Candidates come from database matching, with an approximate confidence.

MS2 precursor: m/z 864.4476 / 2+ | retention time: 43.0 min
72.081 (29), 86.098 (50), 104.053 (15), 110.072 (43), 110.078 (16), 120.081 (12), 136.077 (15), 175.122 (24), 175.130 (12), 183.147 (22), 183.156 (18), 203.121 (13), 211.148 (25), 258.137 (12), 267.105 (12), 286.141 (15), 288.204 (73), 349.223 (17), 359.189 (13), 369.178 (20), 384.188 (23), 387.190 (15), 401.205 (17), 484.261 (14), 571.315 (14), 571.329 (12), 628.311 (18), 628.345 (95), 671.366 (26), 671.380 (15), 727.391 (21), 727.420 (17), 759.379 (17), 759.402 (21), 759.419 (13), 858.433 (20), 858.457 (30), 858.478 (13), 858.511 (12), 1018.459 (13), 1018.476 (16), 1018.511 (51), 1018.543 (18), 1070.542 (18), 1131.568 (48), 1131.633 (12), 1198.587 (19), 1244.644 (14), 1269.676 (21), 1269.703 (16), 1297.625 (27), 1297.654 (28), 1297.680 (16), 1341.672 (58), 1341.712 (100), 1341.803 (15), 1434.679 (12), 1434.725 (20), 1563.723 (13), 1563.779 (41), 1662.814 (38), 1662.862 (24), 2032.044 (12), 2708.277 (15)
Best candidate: N(+0.98)GLTPILC(+57.02)VGEGLDIR
Posterior probability: 95%
Calculated mass: 1726.8924 Da
Error: -6.8 ppm
Matched intensity: 34%
Cleavages seen: 9 of 15
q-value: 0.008
Source protein: Triosephosphate isomerase (tpiA, A0ABM9H2H5)
Order not fixed by the main ion series: N1-L3, G10-D14
Matched peaks:
- 175.122: y1
- 288.204: y2
- 759.402: y7
- 858.478: y8
- 1018.511: y9
- 1131.568: y10
- 1244.644: y11
- 1341.712: y12
- 671.366: y12++
- 286.141: b3
- 387.190: b4
- 369.178: b4-H2O
- 484.261: int PILC(+57.02)
- 72.081: imm. V
- 86.098: imm. L/I

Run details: The sample was sourced from Streptomyces globisporus. Mycelium sonicated in ammonium bicarbonate, TCA/acetone precipitation, DTT reduction, iodoacetamide alkylation, trypsin/LysC digestion; microflow C18 LC (90 min gradient) on a TripleTOF 5600, positive ESI, data-dependent acquisition. Cleaved with trypsin. Acquisition was done on TripleTOF 5600.